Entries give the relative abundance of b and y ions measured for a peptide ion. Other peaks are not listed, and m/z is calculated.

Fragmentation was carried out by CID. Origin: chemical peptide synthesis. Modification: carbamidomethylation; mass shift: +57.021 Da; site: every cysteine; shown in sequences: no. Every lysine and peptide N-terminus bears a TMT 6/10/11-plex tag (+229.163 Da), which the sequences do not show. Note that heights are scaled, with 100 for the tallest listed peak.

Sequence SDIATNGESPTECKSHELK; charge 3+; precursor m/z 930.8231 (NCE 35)
[317.202, 4] b1
[376.276, 23] y1
[432.229, 62] b2
[489.360, 27] y2
[545.313, 22] b3
[600.379, 11] y6(2+)
[616.350, 23] b4
[618.402, 18] y3
[680.395, 41] y7(2+)
[717.398, 12] b5
[744.916, 14] y8(2+)
[755.461, 24] y4
[795.440, 4] y9(2+)
[831.441, 20] b6
[842.493, 34] y5
[843.966, 54] y10(2+)
[887.482, 100] y11(2+)
[888.462, 43] b7
[952.003, 5] y12(2+)
[974.988, 19] b14(2+)
[980.514, 30] y13(2+)
[1017.505, 38] b8
[1018.504, 31] b15(2+)
[1037.536, 16] y14(2+)
[1087.033, 18] b16(2+)
[1088.059, 35] y15(2+)
[1104.537, 22] b9
[1123.578, 43] y16(2+)
[1151.555, 49] b17(2+)
[1180.120, 80] y17(2+)
[1199.751, 11] y6
[1201.590, 4] b10
[1208.097, 9] b18(2+)
[1237.634, 8] y18(2+)
[1302.637, 8] b11
[1359.782, 8] y7
[1431.680, 9] b12
[1488.824, 3] y8
[1589.872, 7] y9
[1591.711, 3] b13
[1686.925, 7] y10

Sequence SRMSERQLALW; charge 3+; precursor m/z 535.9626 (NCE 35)
[205.097, 26] y1
[237.155, 11] b2(2+)
[302.676, 3] b3(2+)
[317.202, 3] b1
[318.181, 13] y2
[346.192, 5] b4(2+)
[393.735, 5] y6(2+)
[410.713, 26] b5(2+)
[488.763, 24] b6(2+)
[502.302, 5] y4
[552.793, 8] b7(2+)
[609.335, 16] b8(2+)
[630.361, 26] y5
[644.853, 55] b9(2+)
[645.343, 37] y10(2+)
[701.395, 100] b10(2+)
[786.462, 13] y6
[915.505, 8] y7
[1002.537, 3] y8
[1133.577, 3] y9

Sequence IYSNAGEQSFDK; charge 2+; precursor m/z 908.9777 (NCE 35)
[343.254, 32] b1
[376.276, 100] y1
[491.303, 16] y2
[506.318, 29] b2
[593.350, 20] b3
[638.371, 16] y3
[707.393, 42] b4
[725.403, 33] y4
[737.854, 1] y11(2+)
[778.430, 34] b5
[835.451, 24] b6
[853.462, 24] y5
[964.494, 47] b7
[982.504, 11] y6
[1039.526, 50] y7
[1092.552, 27] b8
[1110.563, 30] y8
[1179.584, 11] b9
[1224.606, 22] y9
[1311.638, 37] y10
[1326.653, 7] b10
[1441.680, 87] b11
[1474.701, 51] y11

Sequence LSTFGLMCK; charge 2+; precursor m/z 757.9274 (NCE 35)
[343.254, 39] b1
[376.276, 55] y1
[390.719, 1] y4(2+)
[430.286, 18] b2
[531.334, 26] b3
[536.306, 38] y2
[543.288, 12] y7(2+)
[586.804, 3] y8(2+)
[667.347, 45] y3
[678.402, 36] b4
[735.424, 65] b5
[780.431, 16] y4
[837.452, 66] y5
[848.508, 37] b6
[979.548, 27] b7
[984.521, 48] y6
[1085.568, 33] y7
[1139.579, 24] b8
[1172.600, 100] y8

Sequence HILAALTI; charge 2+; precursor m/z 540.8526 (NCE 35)
[233.150, 15] y2
[332.721, 7] b4(2+)
[346.234, 13] y3
[367.229, 1] b1
[368.239, 32] b5(2+)
[417.271, 2] y4
[424.781, 49] b6(2+)
[475.305, 100] b7(2+)
[480.313, 3] b2
[488.308, 3] y5
[593.397, 5] b3
[601.392, 1] y6
[664.434, 9] b4
[735.471, 20] b5
[848.556, 32] b6

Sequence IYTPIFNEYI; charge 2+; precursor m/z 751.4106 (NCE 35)
[295.165, 6] y2
[343.254, 3] b1
[424.208, 2] y3
[506.318, 4] b2
[538.251, 4] y4
[607.365, 11] b3
[685.319, 100] y5
[704.418, 1] b4
[817.502, 16] b5
[895.456, 8] y7
[964.570, 11] b6
[996.504, 3] y8
[1078.613, 4] b7
[1207.656, 19] b8

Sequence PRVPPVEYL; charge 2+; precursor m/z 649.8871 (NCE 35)
[295.165, 8] y2
[340.226, 2] b4(2+)
[388.753, 8] b5(2+)
[424.208, 7] y3
[438.287, 7] b6(2+)
[483.324, 8] b2
[502.808, 66] b7(2+)
[582.393, 11] b3
[584.340, 100] b8(2+)
[620.329, 4] y5
[679.445, 1] b4
[717.382, 19] y6
[816.450, 1] y7
[875.566, 15] b6
[1004.609, 34] b7
[1167.672, 3] b8

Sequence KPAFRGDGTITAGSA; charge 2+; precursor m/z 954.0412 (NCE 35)
[406.193, 1] y5
[587.428, 27] b1
[615.872, 100] b7(2+)
[644.382, 7] b8(2+)
[677.346, 3] y8
[694.906, 2] b9(2+)
[751.448, 7] b10(2+)
[755.518, 2] b3
[792.373, 5] y9
[801.972, 9] b11(2+)
[837.491, 13] b12(2+)
[849.395, 2] y10
[866.001, 14] b13(2+)
[902.586, 3] b4
[909.517, 12] b14(2+)
[1005.496, 2] y11
[1058.688, 3] b5
[1115.709, 1] b6
[1152.564, 1] y12
[1230.736, 21] b7
[1320.654, 35] y14

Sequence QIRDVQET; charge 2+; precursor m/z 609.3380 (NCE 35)
[249.108, 6] y2
[358.229, 6] b1
[371.724, 46] b4(2+)
[374.185, 1] y6(2+)
[377.167, 2] y3
[421.258, 10] b5(2+)
[471.313, 19] b2
[476.235, 5] y4
[485.288, 16] b6(2+)
[549.809, 84] b7(2+)
[591.262, 100] y5
[627.414, 9] b3
[742.441, 12] b4
[747.363, 5] y6
[841.509, 8] b5
[860.447, 7] y7
[969.568, 3] b6
[1098.610, 2] b7

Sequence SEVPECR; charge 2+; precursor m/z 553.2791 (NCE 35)
[175.119, 6] y1
[317.202, 7] b1
[335.150, 100] y2
[446.245, 38] b2
[545.313, 54] b3
[561.245, 7] y4
[642.366, 2] b4
[660.313, 11] y5
[771.409, 55] b5
[789.356, 2] y6
[931.439, 3] b6